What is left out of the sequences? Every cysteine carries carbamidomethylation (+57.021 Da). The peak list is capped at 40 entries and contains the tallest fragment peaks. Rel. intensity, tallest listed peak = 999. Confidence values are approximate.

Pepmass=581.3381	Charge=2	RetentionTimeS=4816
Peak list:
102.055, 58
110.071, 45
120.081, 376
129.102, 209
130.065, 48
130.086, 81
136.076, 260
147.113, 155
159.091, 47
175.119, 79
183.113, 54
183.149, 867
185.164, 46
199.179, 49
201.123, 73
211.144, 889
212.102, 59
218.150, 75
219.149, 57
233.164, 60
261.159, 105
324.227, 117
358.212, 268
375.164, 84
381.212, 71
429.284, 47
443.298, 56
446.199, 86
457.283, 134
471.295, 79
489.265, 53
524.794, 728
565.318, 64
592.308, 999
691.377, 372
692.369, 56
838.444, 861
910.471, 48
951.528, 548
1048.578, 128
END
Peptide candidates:
1) LPLFVPNYAK, confident
Elemental formula: C58H88N12O13
Monoisotopic mass: 1160.6594 Da
Error: +1.9 ppm
Share of listed intensity explained: 91%
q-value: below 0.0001
Residues whose order the peaks leave open: P6-N7
Peak assignments: imm F (120.081); y1-H2O (129.102); y1-NH3 (130.086); imm Y (136.076); y1 (147.113); a2 (183.149); y2-NH3 (201.123); b2 (211.144); internal-PN (212.102); y2 (218.150); internal-LF-CO (233.164); internal-LF (261.159); b3 (324.227); internal-PLF (358.212); internal-PNY (375.164); y3 (381.212); a4 (443.298); internal-PNYA (446.199); internal-PLFV (457.283); b4 (471.295); y9++ (524.794); y5 (592.308); y6 (691.377); y7 (838.444); y8 (951.528); y9 (1048.578)

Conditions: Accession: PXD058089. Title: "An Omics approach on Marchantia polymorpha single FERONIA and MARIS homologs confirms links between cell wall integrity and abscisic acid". Organism of origin: Marchantia polymorpha. Proteins were digested with trypsin. Run on Q Exactive Plus, fragmented with HCD.